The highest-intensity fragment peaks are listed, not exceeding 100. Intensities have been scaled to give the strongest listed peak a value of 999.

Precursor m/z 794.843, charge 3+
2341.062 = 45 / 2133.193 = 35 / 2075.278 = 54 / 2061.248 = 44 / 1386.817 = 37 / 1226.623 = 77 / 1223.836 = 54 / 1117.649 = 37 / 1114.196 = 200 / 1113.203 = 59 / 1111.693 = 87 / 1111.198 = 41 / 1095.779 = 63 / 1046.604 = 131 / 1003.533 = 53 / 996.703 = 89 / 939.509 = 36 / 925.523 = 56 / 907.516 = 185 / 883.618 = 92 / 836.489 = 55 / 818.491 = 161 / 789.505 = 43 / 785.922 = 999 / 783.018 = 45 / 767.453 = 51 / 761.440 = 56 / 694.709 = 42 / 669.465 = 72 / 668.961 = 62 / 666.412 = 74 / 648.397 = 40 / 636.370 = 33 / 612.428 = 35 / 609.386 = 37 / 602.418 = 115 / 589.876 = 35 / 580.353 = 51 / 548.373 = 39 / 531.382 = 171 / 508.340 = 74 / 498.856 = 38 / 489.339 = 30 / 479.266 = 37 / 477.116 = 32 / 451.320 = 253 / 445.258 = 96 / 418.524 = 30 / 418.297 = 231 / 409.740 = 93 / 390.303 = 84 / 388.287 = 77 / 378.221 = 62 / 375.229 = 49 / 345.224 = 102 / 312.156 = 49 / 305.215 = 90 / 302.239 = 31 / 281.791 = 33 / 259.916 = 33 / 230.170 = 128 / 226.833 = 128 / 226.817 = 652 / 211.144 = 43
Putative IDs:
* [TMTpro]-LLATDIDLQVLK[TMTpro]K[TMTpro] (confidence 99%)
Modifications: a TMTpro tag on the N-terminus, a TMTpro tag on K12 and a TMTpro tag on K13 | Formula: C91[13C]21H195N19[15N]6O29 | Bond coverage: 10 of 12 | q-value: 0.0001 | Protein match: protein-glutamate O-methyltransferase (cheR, Q6MHS2) | Residues whose order the peaks leave open: T4-D5, I6-D7
Labelled peaks: y1+ 451.320, b1+ 418.297, b2+ 531.382, b5+ 818.491, b7+ 1046.604, b3+ 602.418, y2+ 883.618, tag ion 305.215, y3+ 996.703, a1+ 390.303, y6++ isotope 669.465, y4+ 1095.779, y6++ 668.961, y5+ 1223.836, y8++ 783.018, y3++ 498.856, b10+ 1386.817

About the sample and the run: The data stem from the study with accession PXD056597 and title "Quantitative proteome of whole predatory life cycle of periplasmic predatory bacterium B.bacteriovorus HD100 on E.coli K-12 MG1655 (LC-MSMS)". Biological source: Bdellovibrio bacteriovorus HD100. Recorded for this sample: strain: HD100 and K-12 MG1655; material: cell pellet; genotype: wild type; medium: Ca/HEPES buffer. Enzymatic digestion was performed using trypsin. Instrument | Orbitrap Fusion Lumos.